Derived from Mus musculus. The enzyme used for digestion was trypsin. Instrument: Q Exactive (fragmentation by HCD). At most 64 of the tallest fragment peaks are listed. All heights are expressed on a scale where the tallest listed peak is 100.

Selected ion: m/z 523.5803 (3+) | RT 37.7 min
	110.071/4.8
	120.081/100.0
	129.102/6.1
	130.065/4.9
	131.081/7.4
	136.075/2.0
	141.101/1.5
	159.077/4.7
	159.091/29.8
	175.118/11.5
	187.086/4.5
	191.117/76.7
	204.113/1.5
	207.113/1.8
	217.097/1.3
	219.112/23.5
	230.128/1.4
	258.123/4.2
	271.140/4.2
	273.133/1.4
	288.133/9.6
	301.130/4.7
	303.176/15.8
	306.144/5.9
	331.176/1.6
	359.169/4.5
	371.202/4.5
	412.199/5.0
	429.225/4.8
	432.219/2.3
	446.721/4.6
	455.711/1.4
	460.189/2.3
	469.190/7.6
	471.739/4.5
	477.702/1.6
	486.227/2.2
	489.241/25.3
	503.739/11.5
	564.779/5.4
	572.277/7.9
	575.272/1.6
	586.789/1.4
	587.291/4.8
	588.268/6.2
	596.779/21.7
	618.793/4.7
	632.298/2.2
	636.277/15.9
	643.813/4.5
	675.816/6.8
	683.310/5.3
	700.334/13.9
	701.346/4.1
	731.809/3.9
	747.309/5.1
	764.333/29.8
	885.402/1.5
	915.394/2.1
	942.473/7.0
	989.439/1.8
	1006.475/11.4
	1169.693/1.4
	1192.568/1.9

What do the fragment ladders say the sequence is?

Precursor m/z = 523.5803, charge = 3+, neutral mass = 1567.719 Da.

y ions in order from the C-terminus, measured from water plus a proton (19.018):
y1 175.118: +156.100 = R
y2 303.176: +128.058 = Q
y3 432.219: +129.043 = E
y4 489.241: +57.022 = G
y5 636.277: +147.036 = M(+15.99)
y6 764.333: +128.056 = Q
y(n) 1006.475: +242.142 = a gap consistent with E + L/I, or K + N
Beyond the last y ion, up to the whole peptide (MH+): 562.25 = residues not identified by this step

b ladder from the N-terminus, baseline proton = 1.007:
b2 219.112: +218.105 = a gap consistent with A + F
b3 306.144: +87.032 = S

Between the cleavages of b 306.144 and y 1006.475, by the precursor mass: 257.11 = a gap consistent with A + W, or E + Q

These steps get as far as {218.105}S{257.11}{242.142}QM(ox)GEQR, leaving the gaps open.

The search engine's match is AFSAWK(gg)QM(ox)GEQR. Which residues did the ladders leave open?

Gap 218.105 -> AF (218.106)
Gap 257.11 -> AW (257.116)
Gap 242.142 -> K(gg) (242.138)
The peptide's calculated mass is 1567.720 Da.

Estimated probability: 99%
Interpreted peaks:
120.081  immonium F
131.081  int SA-CO
159.077  int SA
159.091  immonium W
175.118  y(1)
191.117  a(2)
219.112  b(2)
230.128  int AW-CO
258.123  int AW
288.133  b(3)-H2O
303.176  y(2)
306.144  b(3)
359.169  b(4)-H2O
371.202  int K(gg)Q
429.225  int WK(gg)
432.219  y(3)
471.739  y(7)-CH4SO++
489.241  y(4)
503.739  y(7)++
564.779  y(8)-CH4SO++
572.277  y(5)-CH4SO
587.291  int SAWK(gg)
588.268  y(8)-NH3++
596.779  y(8)++
632.298  y(9)++
636.277  y(5)
643.813  y(10)-CH4SO++
675.816  y(10)++
700.334  y(6)-CH4SO
747.309  y(6)-NH3
764.333  y(6)
942.473  y(7)-CH4SO
989.439  y(7)-NH3
1006.475  y(7)